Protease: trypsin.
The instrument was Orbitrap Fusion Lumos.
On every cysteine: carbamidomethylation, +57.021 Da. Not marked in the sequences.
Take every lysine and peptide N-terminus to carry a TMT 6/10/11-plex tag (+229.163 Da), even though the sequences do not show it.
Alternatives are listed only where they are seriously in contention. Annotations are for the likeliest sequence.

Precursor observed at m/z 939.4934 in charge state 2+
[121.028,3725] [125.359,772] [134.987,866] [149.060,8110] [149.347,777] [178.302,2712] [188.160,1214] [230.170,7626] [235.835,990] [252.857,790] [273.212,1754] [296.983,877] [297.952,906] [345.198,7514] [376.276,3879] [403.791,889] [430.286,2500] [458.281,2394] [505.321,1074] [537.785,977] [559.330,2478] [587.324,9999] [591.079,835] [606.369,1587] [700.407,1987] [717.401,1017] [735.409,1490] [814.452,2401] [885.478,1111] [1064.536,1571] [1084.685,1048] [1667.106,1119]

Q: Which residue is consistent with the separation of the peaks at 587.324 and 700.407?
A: The gap amounts to 113.083; the matching residue is leucine or isoleucine (L/I) at residue mass 113.084.

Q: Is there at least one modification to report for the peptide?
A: No, none to report.

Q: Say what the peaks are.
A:
| m/z | ion |
|---|---|
| 376.28 | y1 |
| 505.32 | y2 |
| 606.37 | y3 |
| 735.41 | y4 |
| 1064.54 | y7 |
| 345.20 | b1 |
| 458.28 | b2 |
| 587.32 | b3 |
| 700.41 | b4 |
| 814.45 | b5 |
| 717.40 | y4-18 |
| 430.29 | a2 |
| 559.33 | a3 |
| 230.17 | cleaved tag |

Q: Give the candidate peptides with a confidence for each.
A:
- DLEINAEEETEK [99%]

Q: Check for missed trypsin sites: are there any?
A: No missed sites.